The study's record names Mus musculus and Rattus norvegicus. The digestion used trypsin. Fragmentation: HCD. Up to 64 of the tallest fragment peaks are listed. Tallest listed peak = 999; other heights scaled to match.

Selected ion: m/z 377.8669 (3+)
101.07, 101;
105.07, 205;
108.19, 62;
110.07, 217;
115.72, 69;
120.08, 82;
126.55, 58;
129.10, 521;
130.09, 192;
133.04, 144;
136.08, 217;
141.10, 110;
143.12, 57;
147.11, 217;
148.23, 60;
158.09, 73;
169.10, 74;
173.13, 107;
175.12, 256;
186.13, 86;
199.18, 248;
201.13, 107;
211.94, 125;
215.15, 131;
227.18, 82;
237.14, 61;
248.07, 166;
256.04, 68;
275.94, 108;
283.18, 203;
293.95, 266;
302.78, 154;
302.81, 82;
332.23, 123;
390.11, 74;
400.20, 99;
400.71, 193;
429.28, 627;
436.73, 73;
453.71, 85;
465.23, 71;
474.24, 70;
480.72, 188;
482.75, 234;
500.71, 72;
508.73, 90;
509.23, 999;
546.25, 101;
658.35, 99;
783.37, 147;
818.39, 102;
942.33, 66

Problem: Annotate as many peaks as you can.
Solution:
147.11 y1
332.23 y3
429.28 y4
215.15 y4++
658.35 y6
818.39 y7
227.18 b2
474.24 b4
129.10 y1-H2O
130.09 y1-NH3
199.18 a2
283.18 internal PGK
390.11 internal C(cam)ND
133.04 imm C(cam)

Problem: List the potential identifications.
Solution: ILSC(cam)NDPGKK (confident, 99%)

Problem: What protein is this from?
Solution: TBC1 domain family member 24 (Tbc1d24, A0A0G2K5B0, Rattus norvegicus), residues 158 to 167.

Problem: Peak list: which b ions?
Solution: b2 and b4.

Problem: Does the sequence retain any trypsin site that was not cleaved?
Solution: 1 left uncut: after K9.

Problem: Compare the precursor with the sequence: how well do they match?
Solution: The m/z should be 377.8657 in theory, so the error is +3.1 ppm.